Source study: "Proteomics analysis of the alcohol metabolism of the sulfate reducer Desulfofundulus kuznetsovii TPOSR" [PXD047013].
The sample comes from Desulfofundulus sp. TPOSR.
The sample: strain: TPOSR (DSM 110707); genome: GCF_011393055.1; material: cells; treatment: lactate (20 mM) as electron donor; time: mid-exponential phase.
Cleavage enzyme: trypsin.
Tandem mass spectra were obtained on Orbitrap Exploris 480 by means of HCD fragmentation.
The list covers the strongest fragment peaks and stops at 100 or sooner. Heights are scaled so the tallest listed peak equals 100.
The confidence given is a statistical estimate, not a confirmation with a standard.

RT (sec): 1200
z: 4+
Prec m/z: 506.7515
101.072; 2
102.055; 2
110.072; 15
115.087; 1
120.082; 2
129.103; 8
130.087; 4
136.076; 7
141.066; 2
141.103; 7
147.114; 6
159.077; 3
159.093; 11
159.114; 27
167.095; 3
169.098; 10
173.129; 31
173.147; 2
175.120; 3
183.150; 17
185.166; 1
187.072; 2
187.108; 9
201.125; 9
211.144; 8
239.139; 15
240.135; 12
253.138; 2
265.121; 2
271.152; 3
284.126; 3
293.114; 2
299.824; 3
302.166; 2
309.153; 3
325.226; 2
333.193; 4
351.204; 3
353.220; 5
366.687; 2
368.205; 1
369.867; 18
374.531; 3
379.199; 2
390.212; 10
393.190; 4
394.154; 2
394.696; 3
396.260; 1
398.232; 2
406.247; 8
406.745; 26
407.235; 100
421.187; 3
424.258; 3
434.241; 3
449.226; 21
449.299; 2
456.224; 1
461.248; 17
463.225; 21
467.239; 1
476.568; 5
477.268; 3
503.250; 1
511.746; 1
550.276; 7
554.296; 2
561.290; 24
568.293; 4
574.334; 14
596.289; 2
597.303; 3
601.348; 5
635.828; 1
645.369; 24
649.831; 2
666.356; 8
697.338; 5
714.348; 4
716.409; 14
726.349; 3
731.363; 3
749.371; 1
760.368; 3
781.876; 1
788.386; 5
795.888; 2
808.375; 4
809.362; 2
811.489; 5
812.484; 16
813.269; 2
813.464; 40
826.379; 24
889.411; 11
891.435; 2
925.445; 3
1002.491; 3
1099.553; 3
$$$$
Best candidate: RNPHPEGHPLYEYTWK
Reliability: confident, 99%
Modified residues: none; Precursor error: +3.4 ppm; Intensity explained: 20%; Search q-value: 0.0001; Protein match: DUF7744 domain-containing protein (SAMN02745219_00714, A0A1M6CPV5); Protein positions: 458-473; Observed mass: 2022.977 Da; Stretches of unproven order: R1-N2, P5-E6
Labelled peaks:
147.114	y1
333.193	y2
434.241	y3
597.303	y4
726.349	y5
889.411	y6
1002.491	y7
1099.553	y8
550.276	y8²⁺
760.368	y12²⁺
271.152	b2
368.205	b3
253.138	b4²⁺
731.363	b6
788.386	b7
394.696	b7²⁺
925.445	b8
463.225	b8²⁺
309.153	b8³⁺
511.746	b9²⁺
568.293	b10²⁺
379.199	b10³⁺
649.831	b11²⁺
714.348	b12²⁺
476.568	b12³⁺
795.888	b13²⁺
129.103	y1-H2O
130.087	y1-NH3
102.055	E immonium
110.072	H immonium
136.076	Y immonium
159.093	W immonium
Apparently also in the isolation window: SVETNMGFK/2 at m/z 506.74, with b2 187.108, y3 351.204, y5 596.289, y6 697.338, y7 826.379